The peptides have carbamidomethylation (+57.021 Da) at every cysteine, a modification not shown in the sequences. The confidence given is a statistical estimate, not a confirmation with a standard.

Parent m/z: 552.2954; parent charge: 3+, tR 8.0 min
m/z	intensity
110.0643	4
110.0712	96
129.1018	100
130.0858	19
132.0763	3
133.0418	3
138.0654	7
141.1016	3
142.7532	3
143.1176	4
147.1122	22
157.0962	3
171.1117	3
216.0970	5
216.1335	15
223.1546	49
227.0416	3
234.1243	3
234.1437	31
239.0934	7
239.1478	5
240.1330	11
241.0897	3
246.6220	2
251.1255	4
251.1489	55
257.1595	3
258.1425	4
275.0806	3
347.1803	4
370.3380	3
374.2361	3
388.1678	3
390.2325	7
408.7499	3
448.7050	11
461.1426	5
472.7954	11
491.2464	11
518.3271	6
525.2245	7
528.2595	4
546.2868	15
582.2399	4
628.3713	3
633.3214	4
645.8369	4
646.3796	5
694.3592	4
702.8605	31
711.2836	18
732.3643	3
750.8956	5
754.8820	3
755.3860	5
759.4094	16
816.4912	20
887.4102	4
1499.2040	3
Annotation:
- 147.11: y1+
- 234.14: y2+
- 390.23: y4+
- 518.33: y5+
- 646.38: y6+
- 816.49: y8+
- 408.75: y8++
- 472.80: y9++
- 645.84: y12++
- 702.86: y13++
- 759.41: y14++
- 251.15: b2+
- 525.22: b4+
- 582.24: b5+
- 711.28: b6+
- 448.71: b8++
- 633.32: b11++
- 754.88: b14++
- 129.10: y1-H2O+
- 130.09: y1-NH3+
- 216.13: y2-H2O+
- 628.37: y6-H2O+
- 750.90: y14-NH3++
- 347.18: b3-H2O+
- 223.15: a2+
- 546.29: p-H2O+++
- 143.12: internal-GI-CO
- 157.10: internal-GV
- 171.11: internal-GI
- 240.13: internal-EK-H2O
- 257.16: internal-QK
- 258.14: internal-EK
- 275.08: internal-NC
- 461.14: internal-NCGE
- 110.07: Imm-H
- 133.04: Imm-C(cam)
- 755.39: b14++ iso1
Proposed sequence: HLNCGEKGIQKGVSK [0.99]
PTMs: only the fixed ones
Elemental formula: C69H119N23O22S
Monoisotopic mass: 1653.8621 Da
Bonds covered: 13 of 14
Observed mass: 1653.864 Da
Stretches of unproven order: G12-V13

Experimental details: Taxonomy: Homo sapiens. Sample conditions: material: seminal plasma. The enzyme used for digestion was trypsin. Fragmentation: HCD.